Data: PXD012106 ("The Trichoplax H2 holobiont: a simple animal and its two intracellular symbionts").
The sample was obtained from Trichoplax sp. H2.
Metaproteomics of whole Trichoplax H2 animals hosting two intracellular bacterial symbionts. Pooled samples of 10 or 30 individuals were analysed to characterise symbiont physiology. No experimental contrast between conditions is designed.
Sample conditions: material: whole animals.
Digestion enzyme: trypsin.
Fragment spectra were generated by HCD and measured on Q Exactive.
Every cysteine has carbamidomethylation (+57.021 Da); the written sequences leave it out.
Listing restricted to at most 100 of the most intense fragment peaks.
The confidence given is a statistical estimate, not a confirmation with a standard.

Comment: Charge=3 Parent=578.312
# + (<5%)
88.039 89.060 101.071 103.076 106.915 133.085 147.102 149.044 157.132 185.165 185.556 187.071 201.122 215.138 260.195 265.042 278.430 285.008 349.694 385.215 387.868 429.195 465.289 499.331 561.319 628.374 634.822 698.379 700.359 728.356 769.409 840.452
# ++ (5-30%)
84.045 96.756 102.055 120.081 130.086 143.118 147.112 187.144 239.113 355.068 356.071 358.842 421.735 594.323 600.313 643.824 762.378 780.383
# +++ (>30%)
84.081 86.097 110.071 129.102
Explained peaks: 147.112 y1 +K; 260.195 y2 +L; 561.319 y5 +TEA; 698.379 y6 +H; 349.694 y6^2; 769.409 y7 +A; 385.215 y7^2; 840.452 y8 +A; 634.822 y12^2; 239.113 b2 +HT; 594.323 b5 +LLE; 780.383 b7 +AD; 129.102 y1-18; 130.086 y1-17; 762.378 b7-18; 728.356 b14-18^2; 187.071 AD internal; 187.144 TL-28 internal; 215.138 TL internal; 429.195 LEAD internal; 84.045 immonium E-18; 84.081 immonium K-17; 86.097 immonium L/I; 88.039 immonium D; 102.055 immonium E; 110.071 immonium H
Likeliest peptide: HTLLEADIAAHTEALK (very strong)
Theoretical neutral mass: 1731.9155 Da | Backbone bonds with an ion: 10 of 15 | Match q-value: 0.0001 | Source protein: SH3 domain-containing protein (TRIADDRAFT_59818, B3S6I6) | Location: 730-745